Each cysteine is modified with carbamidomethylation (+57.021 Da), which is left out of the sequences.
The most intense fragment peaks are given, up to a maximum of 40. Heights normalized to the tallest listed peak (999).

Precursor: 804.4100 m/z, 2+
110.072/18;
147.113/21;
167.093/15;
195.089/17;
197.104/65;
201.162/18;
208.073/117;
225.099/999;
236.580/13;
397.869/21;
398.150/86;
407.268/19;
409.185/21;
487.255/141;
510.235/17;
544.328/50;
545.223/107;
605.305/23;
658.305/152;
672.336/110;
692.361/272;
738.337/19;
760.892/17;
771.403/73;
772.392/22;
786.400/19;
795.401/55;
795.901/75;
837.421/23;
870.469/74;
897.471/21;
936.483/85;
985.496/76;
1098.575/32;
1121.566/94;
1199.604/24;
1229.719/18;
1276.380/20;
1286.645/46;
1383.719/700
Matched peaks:
- y1, 147.113
- y4, 487.255
- y7, 672.336
- y8, 771.403
- y9, 870.469
- y10, 985.496
- y11, 1098.575
- y13, 1286.645
- y14, 1383.719
- y14 2+, 692.361
- y15 2+, 760.892
- b2, 225.099
- b4, 409.185
- b5, 510.235
- b7, 738.337
- b8, 837.421
- b9, 936.483
- b12, 1121.566
- b6-H2O, 605.305
- a2, 197.104
- p-H2O 2+, 795.401
- p-NH3 2+, 795.901
- H immonium, 110.072
What it could be: {"SHPSTIDVVGGAPQDK": "secure, 99%"}
PTMs: none
Molecular formula: C68H110N20O25
Monoisotopic mass: 1606.7951 Da
Error: +6.4 ppm
Backbone bonds with an ion: 11 of 15
Protein match: Integrin alpha-9 (ITGA9, Q13797)

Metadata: The biological source of the sample is Homo sapiens. Ions fragmented via HCD.